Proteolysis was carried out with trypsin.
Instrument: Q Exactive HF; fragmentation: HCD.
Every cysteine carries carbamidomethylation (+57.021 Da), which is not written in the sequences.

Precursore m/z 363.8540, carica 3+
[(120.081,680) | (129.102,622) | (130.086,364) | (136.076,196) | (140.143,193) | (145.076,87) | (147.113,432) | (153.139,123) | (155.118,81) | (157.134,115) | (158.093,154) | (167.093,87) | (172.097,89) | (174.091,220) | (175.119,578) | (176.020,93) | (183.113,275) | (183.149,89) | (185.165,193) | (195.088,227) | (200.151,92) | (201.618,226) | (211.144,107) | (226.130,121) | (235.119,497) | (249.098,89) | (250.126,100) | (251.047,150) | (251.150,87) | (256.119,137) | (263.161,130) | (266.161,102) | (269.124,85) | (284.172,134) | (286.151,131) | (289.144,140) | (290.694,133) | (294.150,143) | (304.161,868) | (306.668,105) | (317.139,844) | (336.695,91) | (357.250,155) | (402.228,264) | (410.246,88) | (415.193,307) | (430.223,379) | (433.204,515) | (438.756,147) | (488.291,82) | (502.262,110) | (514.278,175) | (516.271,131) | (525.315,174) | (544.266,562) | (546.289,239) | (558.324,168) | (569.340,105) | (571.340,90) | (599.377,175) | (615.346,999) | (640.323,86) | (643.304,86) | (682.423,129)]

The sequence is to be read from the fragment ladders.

Precursor at m/z 363.8540 and 3+, hence neutral mass 1088.540 Da.

y ions: C-terminus first, starting mass water plus a proton (19.018):
y1 175.119: +156.101 = R
y2 304.161: +129.042 = E
y3 433.204: +129.043 = E
y4 546.289: +113.085 = L/I
From the last y ion to the intact peptide (MH+): 543.26 = unidentified residues

Starting from a proton (1.007), the b series reads from the N-terminus:
b2 317.139: +316.132 = possibly C(+57.02) + R
b3 430.223: +113.084 = L/I
b4 544.266: +114.043 = N

These steps get as far as [316.132]LNLEER, leaving the gaps open. Read L as L or I.

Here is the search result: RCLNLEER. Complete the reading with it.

316.132 Da is RC[Carbamidomethyl], whose residues add up to 316.132.
The whole peptide comes to 1088.540 Da, against 1088.540 measured.

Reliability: 0.99
Marked peaks:
175.119,y1
304.161,y2
433.204,y3
546.289,y4
317.139,b2
430.223,b3
544.266,b4
158.093,y1-NH3
286.151,y2-H2O
415.193,y3-H2O
643.304,y5-NH3
640.323,b5-NH3
289.144,a2
402.228,a3
516.271,a4